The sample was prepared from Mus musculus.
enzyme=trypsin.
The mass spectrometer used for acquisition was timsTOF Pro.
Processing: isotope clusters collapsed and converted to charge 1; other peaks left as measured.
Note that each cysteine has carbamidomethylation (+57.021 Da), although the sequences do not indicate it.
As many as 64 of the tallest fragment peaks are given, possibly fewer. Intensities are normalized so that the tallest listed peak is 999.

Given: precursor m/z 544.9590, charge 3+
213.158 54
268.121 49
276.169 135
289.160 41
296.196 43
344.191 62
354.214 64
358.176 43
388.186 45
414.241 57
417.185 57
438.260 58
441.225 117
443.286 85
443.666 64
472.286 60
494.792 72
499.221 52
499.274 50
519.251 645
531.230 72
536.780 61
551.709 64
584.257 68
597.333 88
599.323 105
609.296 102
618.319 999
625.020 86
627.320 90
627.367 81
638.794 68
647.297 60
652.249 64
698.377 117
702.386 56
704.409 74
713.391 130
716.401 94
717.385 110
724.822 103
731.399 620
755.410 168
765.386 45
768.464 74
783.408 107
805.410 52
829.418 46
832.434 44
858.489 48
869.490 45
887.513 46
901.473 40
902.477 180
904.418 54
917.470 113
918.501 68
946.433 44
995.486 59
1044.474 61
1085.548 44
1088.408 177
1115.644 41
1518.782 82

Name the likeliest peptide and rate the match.
1. FKPLTEWLVTENR | 0.99

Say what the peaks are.
| m/z | ion |
|---|---|
| 289.160 | y2 |
| 519.251 | y4 |
| 618.319 | y5 |
| 731.399 | y6 |
| 917.470 | y7 |
| 276.169 | b2 |
| 716.401 | b6 |
| 902.477 | b7 |
| 713.391 | y6-H2O |
| 698.377 | b6-H2O |
| 499.274 | b8-H2O²⁺ |
| 213.158 | int(LV) |